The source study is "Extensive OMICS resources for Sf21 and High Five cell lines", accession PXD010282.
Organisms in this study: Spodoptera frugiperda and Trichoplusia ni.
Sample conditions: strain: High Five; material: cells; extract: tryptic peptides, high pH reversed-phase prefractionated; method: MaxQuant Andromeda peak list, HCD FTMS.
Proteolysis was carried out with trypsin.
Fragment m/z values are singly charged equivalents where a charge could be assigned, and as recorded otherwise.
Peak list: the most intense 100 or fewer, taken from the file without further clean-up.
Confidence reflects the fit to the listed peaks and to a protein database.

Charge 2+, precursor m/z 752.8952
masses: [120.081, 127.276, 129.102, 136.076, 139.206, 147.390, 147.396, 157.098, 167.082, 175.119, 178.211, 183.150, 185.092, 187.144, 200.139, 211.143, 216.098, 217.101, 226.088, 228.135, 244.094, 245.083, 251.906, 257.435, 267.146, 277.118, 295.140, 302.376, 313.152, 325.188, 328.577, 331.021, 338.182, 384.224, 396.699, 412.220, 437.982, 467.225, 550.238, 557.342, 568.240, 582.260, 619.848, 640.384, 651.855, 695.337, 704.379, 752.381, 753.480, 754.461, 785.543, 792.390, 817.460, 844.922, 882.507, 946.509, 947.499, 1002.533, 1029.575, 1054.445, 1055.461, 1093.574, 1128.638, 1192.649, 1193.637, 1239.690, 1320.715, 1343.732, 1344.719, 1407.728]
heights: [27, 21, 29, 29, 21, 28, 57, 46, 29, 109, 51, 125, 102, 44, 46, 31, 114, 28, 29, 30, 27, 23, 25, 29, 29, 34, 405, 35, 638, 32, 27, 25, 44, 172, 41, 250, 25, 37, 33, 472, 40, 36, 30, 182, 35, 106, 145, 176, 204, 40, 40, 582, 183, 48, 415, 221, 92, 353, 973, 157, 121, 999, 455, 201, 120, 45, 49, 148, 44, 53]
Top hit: PSQVFELM[Oxidation]PLTAR
Posterior probability: 99%
Modified residues: oxidation on M8; Calculated mass: 1503.7756 Da; Precursor error: +0.2 ppm; Share of listed intensity explained: 69%; Bond coverage: 9 of 12; Precursor neutral mass: 1503.776 Da; Order not shown by the fragments: P9-A12
Explained peaks: 120.081 (imm(F)), 157.098 (a2), 167.082 (b2-H2O), 175.119 (y1), 183.150 (int(PL-CO)), 185.092 (b2), 200.139 (int(QV-CO)), 211.143 (int(PL)), 216.098 (int(SQ)), 217.101 (int(SQ) isotope), 228.135 (int(QV)), 277.118 (int(FE)), 295.140 (b3-H2O), 313.152 (b3), 384.224 (a4), 412.220 (b4), 557.342 (y5), 640.384 (y6-CH4SO), 651.855 (y11-H2O 2+), 704.379 (y6), 817.460 (y7), 882.507 (y8-CH4SO), 946.509 (y8), 1029.575 (y9-CH4SO), 1093.574 (y9), 1128.638 (y10-CH4SO), 1192.649 (y10), 1320.715 (y11), 1343.732 (y12-CH4SO), 1407.728 (y12)